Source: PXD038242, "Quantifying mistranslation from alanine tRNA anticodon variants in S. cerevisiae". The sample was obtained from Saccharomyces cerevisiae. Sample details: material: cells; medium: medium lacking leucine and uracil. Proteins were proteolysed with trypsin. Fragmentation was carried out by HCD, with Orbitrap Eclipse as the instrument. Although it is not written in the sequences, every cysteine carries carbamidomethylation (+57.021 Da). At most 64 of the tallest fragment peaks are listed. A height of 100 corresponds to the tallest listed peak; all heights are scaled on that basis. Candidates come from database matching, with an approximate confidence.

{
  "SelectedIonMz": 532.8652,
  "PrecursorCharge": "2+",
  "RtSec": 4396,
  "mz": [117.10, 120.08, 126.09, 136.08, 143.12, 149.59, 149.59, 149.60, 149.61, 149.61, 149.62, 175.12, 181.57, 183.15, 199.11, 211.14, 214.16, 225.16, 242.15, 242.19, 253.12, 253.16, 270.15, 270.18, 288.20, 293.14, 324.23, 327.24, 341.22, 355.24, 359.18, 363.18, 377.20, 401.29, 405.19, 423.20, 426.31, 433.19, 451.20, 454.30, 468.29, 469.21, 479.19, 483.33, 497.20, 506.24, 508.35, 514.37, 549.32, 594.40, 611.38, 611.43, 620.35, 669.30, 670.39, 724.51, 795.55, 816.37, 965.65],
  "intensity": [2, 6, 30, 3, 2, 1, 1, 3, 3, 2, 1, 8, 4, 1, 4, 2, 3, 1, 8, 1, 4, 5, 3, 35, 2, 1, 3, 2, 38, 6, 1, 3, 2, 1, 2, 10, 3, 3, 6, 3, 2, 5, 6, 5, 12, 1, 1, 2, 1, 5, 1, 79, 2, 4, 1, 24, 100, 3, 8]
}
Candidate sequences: {"VK(ac)AIPLLLR": "99%"}
Modified residues: acetylation on K2
Precursor mass error: +3.8 ppm
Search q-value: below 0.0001
Organism: Saccharomyces cerevisiae
Identified fragments:
y7 795.55
y5 611.43
b3 341.22
b2 270.18
imm K(ac)-NH3 126.09
y6 724.51
int. K(ac)A 242.15
y8 965.65
y1 175.12
int. K(ac)AI 355.24
b2-NH3 253.16
y8²⁺ 483.33
y5-NH3 594.40
int. K(ac)A-CO 214.16
a4 426.31
int. IPL 324.23
b4 454.30
y2 288.20
imm K(ac) 143.12
y4 514.37
int. IP 211.14
a2 242.19
int. IP-CO 183.15
y3 401.29